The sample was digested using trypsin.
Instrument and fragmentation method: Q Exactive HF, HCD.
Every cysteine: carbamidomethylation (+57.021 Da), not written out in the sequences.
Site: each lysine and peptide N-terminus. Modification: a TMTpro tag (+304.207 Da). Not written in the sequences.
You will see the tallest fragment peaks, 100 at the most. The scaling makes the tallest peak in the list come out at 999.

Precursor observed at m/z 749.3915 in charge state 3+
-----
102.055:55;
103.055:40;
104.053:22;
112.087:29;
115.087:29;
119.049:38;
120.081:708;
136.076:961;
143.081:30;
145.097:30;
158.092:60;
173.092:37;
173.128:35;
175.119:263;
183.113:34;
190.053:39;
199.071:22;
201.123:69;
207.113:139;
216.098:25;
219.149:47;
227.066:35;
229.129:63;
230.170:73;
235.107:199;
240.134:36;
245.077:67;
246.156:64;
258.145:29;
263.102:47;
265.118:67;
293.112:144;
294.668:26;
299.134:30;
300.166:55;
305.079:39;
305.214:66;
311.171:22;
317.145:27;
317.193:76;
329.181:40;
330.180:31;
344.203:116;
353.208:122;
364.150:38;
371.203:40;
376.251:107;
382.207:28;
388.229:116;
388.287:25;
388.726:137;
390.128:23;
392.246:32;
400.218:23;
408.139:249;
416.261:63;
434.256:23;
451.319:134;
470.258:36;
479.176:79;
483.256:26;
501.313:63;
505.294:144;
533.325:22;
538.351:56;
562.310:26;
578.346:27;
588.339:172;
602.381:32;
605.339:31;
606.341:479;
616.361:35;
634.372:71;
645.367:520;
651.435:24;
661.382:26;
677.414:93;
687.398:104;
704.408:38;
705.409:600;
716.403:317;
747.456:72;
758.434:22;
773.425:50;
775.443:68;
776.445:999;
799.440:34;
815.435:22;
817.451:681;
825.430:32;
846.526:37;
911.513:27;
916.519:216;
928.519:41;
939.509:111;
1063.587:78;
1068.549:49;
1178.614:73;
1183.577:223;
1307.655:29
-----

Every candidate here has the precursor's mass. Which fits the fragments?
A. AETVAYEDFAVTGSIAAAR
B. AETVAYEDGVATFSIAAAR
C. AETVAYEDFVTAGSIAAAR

Answer C: AETVAYEDFVTAGSIAAAR.

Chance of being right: 0.99
Peak annotations:
175.119	y1 +R
246.156	y2 +A
317.193	y3 +A
388.229	y4 +A
501.313	y5 +I
588.339	y6 +S
645.367	y7 +G
716.403	y8 +A
817.451	y9 +T
916.519	y10 +V
1063.587	y11 +F
1178.614	y12 +D
1307.655	y13 +E
376.251	b1 +A
505.294	b2 +E
606.341	b3 +T
705.409	b4 +V
776.445	b5 +A
939.509	b6 +Y
1068.549	b7 +E
1183.577	b8 +D
158.092	y1-NH3
229.129	y2-NH3
300.166	y3-NH3
371.203	y4-NH3
799.440	y9-H2O
687.398	b4-H2O
758.434	b5-H2O
578.346	a3
677.414	a4
911.513	a6
115.087	int. AA-CO
143.081	int. AA
145.097	int. TA-CO
173.092	int. TA
173.128	int. TV-CO
183.113	int. TV-H2O
201.123	int. TV
207.113	int. AY-CO
216.098	int. AGS
227.066	int. ED-H2O
235.107	int. AY
240.134	int. GSI-H2O
245.077	int. ED
258.145	int. GSI
263.102	int. DF
265.118	int. YE-CO
293.112	int. YE
317.145	int. TAGS
329.181	int. VTAG
364.150	int. AYE
390.128	int. YED-H2O
408.139	int. YED
479.176	int. AYED
102.055	imm E
112.087	imm R-NH3
120.081	imm F
136.076	imm Y
305.214	intact tag